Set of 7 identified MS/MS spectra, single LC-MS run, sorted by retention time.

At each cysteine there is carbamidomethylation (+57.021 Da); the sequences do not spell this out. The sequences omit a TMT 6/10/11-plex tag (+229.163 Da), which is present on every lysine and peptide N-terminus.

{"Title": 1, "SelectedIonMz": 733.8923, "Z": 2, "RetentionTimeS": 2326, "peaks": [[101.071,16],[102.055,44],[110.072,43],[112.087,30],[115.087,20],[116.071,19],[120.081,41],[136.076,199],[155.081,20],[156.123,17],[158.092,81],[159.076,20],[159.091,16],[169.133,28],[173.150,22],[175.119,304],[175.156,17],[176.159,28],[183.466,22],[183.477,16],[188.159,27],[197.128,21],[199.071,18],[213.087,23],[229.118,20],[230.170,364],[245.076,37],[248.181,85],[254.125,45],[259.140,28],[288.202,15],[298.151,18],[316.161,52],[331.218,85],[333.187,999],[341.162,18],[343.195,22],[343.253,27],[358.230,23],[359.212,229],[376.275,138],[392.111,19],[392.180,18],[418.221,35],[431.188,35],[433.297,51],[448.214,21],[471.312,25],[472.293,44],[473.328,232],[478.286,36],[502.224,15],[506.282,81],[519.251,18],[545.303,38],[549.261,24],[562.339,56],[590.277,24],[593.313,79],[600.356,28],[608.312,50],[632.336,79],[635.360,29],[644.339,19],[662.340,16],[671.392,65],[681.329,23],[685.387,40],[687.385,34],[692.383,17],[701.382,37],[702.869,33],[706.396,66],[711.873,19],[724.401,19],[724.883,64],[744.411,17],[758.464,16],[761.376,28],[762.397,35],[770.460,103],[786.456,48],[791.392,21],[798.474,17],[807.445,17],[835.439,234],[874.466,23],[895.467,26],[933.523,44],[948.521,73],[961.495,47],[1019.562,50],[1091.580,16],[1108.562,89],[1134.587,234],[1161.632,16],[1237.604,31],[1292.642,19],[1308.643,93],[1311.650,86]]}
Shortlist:
1. EFSLEIADGTR (prob. 99%)
Fragment assignments: y1 (175.119), y3 (333.187), y4 (448.214), y5 (519.251), y6 (632.336), y7 (761.376), y8 (874.466), y9 (961.495), y10 (1108.562), b1 (359.212), b2 (506.282), b3 (593.313), b4 (706.396), b5 (835.439), b6 (948.521), b7 (1019.562), b8 (1134.587), y1-NH3 (158.092), y2-NH3 (259.140), y3-NH3 (316.161), y4-NH3 (431.188), y5-NH3 (502.224), a1 (331.218), a2 (478.286), a5 (807.445), p-H2O++ (724.883), internal-GT (159.076), Imm-E (102.055), Imm-R-NH3 (112.087), Imm-F (120.081), tag ion (230.170)
Probable co-eluting peptide: QIEAVYLDEM(+15.99)CEPK (3+), giving y1 (376.275), b2 (471.312), y2 (473.328), b3 (600.356), b4 (671.392), y4 (762.397), b5 (770.460), b6 (933.523), b8 (1161.632)

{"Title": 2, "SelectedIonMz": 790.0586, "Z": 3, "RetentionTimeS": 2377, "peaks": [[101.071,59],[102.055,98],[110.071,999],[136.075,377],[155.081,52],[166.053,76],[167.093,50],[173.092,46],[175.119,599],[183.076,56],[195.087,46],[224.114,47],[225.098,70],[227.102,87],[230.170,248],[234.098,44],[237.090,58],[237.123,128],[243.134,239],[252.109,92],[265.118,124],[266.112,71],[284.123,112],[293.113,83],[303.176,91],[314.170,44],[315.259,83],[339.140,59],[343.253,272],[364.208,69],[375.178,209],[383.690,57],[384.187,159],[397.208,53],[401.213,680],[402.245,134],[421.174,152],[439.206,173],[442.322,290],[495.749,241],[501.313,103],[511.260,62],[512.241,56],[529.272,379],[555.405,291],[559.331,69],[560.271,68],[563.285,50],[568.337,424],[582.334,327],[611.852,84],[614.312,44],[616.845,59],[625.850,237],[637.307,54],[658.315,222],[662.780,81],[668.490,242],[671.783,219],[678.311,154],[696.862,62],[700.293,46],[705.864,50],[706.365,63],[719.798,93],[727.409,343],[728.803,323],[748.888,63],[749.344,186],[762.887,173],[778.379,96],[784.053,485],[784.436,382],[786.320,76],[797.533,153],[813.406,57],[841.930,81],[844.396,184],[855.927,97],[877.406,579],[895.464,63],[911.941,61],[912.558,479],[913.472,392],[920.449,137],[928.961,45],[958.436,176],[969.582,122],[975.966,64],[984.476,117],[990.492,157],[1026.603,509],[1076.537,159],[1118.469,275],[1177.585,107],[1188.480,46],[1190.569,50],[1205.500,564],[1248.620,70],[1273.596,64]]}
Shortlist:
1. LVLLEDGGHSCNWEQPER (prob. 99%)
Fragment assignments: y1 (175.119), y3 (401.213), y4 (529.272), y5 (658.315), y6 (844.396), y7 (958.436), y8 (1118.469), y9 (1205.500), y10++ (671.783), y11++ (700.293), y12++ (728.803), y13++ (786.320), b1 (343.253), b2 (442.322), b3 (555.405), b4 (668.490), b5 (797.533), b6 (912.558), b7 (969.582), b8 (1026.603), b9++ (582.334), b10++ (625.850), b11++ (705.864), b12++ (762.887), b13++ (855.927), b14++ (920.449), b15++ (984.476), y3-NH3 (384.187), y4-H2O (511.260), y4-NH3 (512.241), y9-NH3 (1188.480), y10-H2O++ (662.780), y12-H2O++ (719.798), b10-H2O++ (616.845), b11-H2O++ (696.862), b14-NH3++ (911.941), b15-NH3++ (975.966), a1 (315.259), p-H2O+++ (784.053), internal-GH-CO (167.093), internal-GH (195.087), internal-HS (225.098), internal-PE (227.102), internal-LE (243.134), internal-GGH (252.109), internal-GGHS (339.140), Imm-Q (101.071), Imm-E (102.055), Imm-H (110.071), tag ion (230.170), b11++ iso1 (706.365)

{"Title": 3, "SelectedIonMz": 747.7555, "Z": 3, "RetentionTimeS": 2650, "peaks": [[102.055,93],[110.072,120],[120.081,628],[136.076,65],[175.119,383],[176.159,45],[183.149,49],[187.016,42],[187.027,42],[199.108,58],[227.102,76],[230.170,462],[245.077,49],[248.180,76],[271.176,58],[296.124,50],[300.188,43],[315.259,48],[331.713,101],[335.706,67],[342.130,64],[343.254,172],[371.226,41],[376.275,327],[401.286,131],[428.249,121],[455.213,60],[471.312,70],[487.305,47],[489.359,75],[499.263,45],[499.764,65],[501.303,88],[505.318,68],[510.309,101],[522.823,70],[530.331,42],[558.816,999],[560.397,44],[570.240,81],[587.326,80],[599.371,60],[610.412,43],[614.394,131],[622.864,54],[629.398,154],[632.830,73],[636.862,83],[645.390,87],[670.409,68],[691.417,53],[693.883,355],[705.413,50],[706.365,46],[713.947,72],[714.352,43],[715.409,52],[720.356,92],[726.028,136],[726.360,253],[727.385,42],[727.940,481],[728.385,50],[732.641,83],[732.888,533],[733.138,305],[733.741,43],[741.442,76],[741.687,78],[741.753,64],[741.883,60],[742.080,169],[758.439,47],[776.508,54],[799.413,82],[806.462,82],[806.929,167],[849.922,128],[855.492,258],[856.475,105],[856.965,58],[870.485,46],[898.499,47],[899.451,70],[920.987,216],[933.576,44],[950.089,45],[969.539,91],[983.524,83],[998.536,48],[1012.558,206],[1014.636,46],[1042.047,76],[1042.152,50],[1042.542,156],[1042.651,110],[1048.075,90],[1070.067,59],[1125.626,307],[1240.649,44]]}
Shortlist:
1. LYRPIEDGVNPEVELLR (prob. 99%)
Fragment assignments: y1 (175.119), y3 (401.286), y4 (530.331), y5 (629.398), y6 (758.439), y7 (855.492), y7++ (428.249), y8 (969.539), y10 (1125.626), y11 (1240.649), b1 (343.254), b3++ (331.713), b6++ (501.303), b7++ (558.816), b8++ (587.326), b9++ (636.862), b10++ (693.883), b12++ (806.929), b14++ (920.987), y2-NH3 (271.176), y13-H2O++ (732.888), b3-NH3 (645.390), a1 (315.259), p-H2O+++ (741.753), p-NH3+++ (742.080), internal-PE-CO (199.108), internal-PE (227.102), internal-ED (245.077), internal-PIED (455.213), Imm-E (102.055), Imm-Y (136.076), tag ion (230.170)

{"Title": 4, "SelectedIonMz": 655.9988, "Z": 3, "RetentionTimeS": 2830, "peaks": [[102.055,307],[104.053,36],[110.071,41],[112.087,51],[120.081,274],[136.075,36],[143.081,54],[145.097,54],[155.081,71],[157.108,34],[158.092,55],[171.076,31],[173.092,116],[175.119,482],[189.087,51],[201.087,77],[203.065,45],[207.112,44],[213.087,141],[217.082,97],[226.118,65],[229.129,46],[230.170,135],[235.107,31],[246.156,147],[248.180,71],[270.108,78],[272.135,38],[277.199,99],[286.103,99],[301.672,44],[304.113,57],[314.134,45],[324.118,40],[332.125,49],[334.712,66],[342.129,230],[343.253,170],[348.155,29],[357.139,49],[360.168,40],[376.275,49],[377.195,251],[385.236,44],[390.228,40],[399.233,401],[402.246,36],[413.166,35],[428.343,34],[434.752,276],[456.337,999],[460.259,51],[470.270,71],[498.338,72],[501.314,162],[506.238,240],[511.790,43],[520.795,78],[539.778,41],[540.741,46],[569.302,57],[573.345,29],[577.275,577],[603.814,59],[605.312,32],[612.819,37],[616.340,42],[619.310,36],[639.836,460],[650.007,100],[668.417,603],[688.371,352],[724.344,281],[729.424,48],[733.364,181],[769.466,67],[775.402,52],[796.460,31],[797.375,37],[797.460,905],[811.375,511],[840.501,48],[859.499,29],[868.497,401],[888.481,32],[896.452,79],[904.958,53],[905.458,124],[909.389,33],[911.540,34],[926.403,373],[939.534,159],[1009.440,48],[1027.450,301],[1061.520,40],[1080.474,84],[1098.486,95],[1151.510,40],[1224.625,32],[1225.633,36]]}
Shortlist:
1. LLPDEAATDSFAEMAR (prob. 99%)
Fragment assignments: y1 (175.119), y2 (246.156), y3 (377.195), y4 (506.238), y5 (577.275), y6 (724.344), y7 (811.375), y8 (926.403), y9 (1027.450), y10 (1098.486), b1 (343.253), b2 (456.337), b4 (668.417), b5 (797.460), b6 (868.497), b7 (939.534), y1-H2O (157.108), y1-NH3 (158.092), y2-NH3 (229.129), y3-NH3 (360.168), y9-H2O (1009.440), y10-H2O (1080.474), y10-H2O++ (540.741), y11-H2O (1151.510), b10-H2O (1224.625), a2 (428.343), a5 (769.466), a6 (840.501), a7 (911.540), internal-AA (143.081), internal-AT-CO (145.097), internal-AT-H2O (155.081), internal-AT (173.092), internal-TD-CO (189.087), internal-EA (201.087), internal-DS (203.065), internal-SF-CO (207.112), internal-PD (213.087), internal-TD (217.082), internal-SF (235.107), internal-TDS-H2O (286.103), internal-TDS (304.113), internal-PDE-H2O (324.118), internal-AEM (332.125), internal-PDE (342.129), internal-FAE (348.155), internal-PDEA (413.166), Imm-E (102.055), Imm-M (104.053), Imm-R-NH3 (112.087), Imm-F (120.081), tag ion (230.170), b10-H2O iso1 (1225.633)

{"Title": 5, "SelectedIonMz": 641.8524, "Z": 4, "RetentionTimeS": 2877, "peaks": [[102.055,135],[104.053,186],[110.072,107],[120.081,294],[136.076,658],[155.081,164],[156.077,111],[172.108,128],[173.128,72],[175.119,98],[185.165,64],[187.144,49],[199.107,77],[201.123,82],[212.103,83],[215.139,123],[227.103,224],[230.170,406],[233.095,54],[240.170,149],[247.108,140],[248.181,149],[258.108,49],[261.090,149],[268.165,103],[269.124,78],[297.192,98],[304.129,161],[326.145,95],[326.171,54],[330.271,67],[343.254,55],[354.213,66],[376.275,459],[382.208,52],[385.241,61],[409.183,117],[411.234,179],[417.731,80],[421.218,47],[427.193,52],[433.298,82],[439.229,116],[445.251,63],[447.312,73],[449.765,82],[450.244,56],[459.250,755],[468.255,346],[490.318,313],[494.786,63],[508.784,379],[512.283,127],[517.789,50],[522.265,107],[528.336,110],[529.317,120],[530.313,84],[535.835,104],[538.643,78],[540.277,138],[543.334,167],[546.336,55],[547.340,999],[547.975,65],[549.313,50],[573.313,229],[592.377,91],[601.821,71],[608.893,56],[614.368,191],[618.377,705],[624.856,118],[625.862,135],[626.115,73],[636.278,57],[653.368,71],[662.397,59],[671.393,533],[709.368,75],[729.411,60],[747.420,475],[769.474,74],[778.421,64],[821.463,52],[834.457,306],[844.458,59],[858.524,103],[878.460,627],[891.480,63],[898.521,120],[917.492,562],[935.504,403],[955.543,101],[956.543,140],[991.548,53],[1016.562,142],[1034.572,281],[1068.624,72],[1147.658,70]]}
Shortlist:
1. LAEAGYTVITGGGPGIMEAGNK (prob. 99%)
Fragment assignments: y1 (376.275), y2 (490.318), y3 (547.340), y4 (618.377), y5 (747.420), y6 (878.460), y7 (991.548), y9++ (573.313), y10++ (601.821), y13++ (709.368), b1 (343.254), b3 (543.334), b4 (614.368), b5 (671.393), b6 (834.457), b7 (935.504), b8 (1034.572), b9 (1147.658), y3-NH3 (530.313), y5-H2O (729.411), b7-H2O (917.492), b8-H2O (1016.562), internal-GP (155.081), internal-TV-CO (173.128), internal-IT-CO (187.144), internal-TV (201.123), internal-GGP (212.103), internal-IT (215.139), internal-ME-CO (233.095), internal-EAG (258.108), internal-ME (261.090), internal-PGI (268.165), internal-GGGP (269.124), Imm-E (102.055), Imm-M (104.053), Imm-Y (136.076), tag ion (230.170)

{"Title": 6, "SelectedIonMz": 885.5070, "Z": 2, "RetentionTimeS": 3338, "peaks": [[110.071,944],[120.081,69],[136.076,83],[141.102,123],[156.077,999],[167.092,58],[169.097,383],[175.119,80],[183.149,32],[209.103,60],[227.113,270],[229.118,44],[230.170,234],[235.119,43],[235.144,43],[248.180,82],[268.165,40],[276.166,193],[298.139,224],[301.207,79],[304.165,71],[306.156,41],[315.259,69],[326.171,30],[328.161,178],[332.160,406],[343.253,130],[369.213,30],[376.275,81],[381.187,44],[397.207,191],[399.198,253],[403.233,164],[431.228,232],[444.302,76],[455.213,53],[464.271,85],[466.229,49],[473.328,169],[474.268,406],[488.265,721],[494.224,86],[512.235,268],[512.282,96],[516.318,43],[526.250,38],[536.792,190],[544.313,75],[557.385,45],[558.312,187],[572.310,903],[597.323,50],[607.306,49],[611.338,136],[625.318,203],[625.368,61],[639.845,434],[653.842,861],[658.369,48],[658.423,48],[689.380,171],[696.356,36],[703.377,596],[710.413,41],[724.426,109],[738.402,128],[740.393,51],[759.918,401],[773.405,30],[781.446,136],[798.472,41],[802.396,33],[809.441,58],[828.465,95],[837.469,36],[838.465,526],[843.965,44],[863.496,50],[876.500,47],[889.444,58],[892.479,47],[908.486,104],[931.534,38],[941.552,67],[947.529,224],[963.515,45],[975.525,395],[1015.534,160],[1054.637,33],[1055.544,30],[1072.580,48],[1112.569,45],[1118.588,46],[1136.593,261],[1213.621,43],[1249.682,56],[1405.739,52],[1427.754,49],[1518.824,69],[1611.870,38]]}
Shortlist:
1. LTLTGFGTFVVETR (prob. 90%)
Fragment assignments: y1 (175.119), y2 (276.166), y8 (908.486), y9 (1055.544), y10 (1112.569), y11 (1213.621), y11++ (607.306), y13 (1427.754), b1 (343.253), b2 (444.302), b3 (557.385), a1 (315.259), p-H2O++ (876.500), Imm-F (120.081), tag ion (230.170)

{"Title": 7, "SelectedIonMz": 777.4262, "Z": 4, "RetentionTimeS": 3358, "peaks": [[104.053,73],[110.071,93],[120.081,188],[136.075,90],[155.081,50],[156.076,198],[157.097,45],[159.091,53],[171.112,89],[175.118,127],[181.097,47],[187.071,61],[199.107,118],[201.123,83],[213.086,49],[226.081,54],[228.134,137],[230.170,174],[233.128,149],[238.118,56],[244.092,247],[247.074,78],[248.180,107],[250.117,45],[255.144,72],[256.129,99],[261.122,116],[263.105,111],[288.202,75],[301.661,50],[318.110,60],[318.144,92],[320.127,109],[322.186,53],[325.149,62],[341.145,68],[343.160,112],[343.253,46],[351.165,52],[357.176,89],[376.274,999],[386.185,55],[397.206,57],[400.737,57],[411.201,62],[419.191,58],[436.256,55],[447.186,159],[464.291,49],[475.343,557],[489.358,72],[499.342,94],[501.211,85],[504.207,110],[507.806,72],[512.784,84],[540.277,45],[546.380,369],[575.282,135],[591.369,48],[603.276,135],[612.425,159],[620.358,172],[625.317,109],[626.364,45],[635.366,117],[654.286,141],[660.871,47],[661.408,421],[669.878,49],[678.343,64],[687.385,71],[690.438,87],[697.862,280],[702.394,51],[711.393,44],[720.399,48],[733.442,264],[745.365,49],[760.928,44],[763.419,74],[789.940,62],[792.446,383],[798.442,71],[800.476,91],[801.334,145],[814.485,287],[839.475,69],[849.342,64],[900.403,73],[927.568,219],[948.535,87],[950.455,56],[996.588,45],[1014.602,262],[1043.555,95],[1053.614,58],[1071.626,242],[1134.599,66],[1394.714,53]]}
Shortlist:
1. IGVISDLSGPTSTVGVPYGEGVMDAVK (prob. 99%)
Fragment assignments: y1 (376.274), y2 (475.343), y3 (546.380), y4 (661.408), y5 (792.446), y7 (948.535), y9 (1134.599), y11 (1394.714), y11++ (697.862), b1 (343.253), b3 (499.342), b4 (612.425), b6 (814.485), b7 (927.568), b8 (1014.602), b9 (1071.626), b8-H2O (996.588), b9-H2O (1053.614), internal-GP (155.081), internal-GV (157.097), internal-AV (171.112), internal-PT-H2O (181.097), internal-GE (187.071), internal-PT (199.107), internal-IS (201.123), internal-GEG-H2O (226.081), internal-PY-CO (233.128), internal-GPT-H2O (238.118), internal-GEG (244.092), internal-MD (247.074), internal-GPT (256.129), internal-PY (261.122), internal-MDA (318.110), internal-PYG (318.144), internal-SGPT (343.160), internal-PYGE (447.186), internal-PYGEG (504.207), internal-PYGEGV (603.276), Imm-M (104.053), Imm-Y (136.075), tag ion (230.170)

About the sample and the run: Organism(s): Oceanidesulfovibrio marinus. Sample details: run type: fraction series; strain: CS1; material: cells. The digesting enzyme was trypsin. Instrument and fragmentation method: Q Exactive Plus, HCD.